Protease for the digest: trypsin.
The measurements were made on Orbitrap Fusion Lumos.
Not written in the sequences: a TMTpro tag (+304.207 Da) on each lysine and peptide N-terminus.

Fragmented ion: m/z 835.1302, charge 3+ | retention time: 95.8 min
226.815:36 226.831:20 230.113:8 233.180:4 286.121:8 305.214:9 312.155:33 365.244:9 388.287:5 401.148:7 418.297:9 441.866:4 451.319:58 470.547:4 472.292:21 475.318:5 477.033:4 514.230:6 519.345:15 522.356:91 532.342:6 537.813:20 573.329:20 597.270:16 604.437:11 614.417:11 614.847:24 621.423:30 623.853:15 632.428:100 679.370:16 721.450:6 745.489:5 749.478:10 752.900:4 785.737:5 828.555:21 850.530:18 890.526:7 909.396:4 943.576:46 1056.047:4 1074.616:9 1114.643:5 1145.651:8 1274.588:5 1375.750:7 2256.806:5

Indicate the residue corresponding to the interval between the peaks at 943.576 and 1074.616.
The separation is 131.040, consistent with methionine (M) at residue mass 131.040.

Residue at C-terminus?
It is lysine (K).

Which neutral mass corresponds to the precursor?
The calculation (m/z − 1.00728) × 3 returns 2502.369 Da.

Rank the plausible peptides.
LTIPVDMATEFMTQVAK - almost certain

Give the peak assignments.
230.11 -> int(TQ); 305.21 -> intact tag; 312.16 -> int(PVD); 418.30 -> b1+; 451.32 -> y1+; 514.23 -> int(PVDMA); 519.35 -> b2+; 522.36 -> y2+; 604.44 -> a3+; 614.42 -> b3-H2O+; 621.42 -> y3+; 632.43 -> b3+; 749.48 -> y4+; 828.56 -> b5+; 850.53 -> y5+; 943.58 -> b6+; 1074.62 -> b7+; 1145.65 -> b8+; 1375.75 -> b10+

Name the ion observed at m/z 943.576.
The ion observed at m/z 943.576 is b6+. It represents the first 6 residues (LTIPVD), charge 1+.

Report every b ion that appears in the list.
b1, b2, b3, b5, b6, b7, b8 and b10.

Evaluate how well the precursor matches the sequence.
The calculated value is m/z 835.1314, and the resulting error is -1.4 ppm.

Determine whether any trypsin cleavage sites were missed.
Zero missed sites.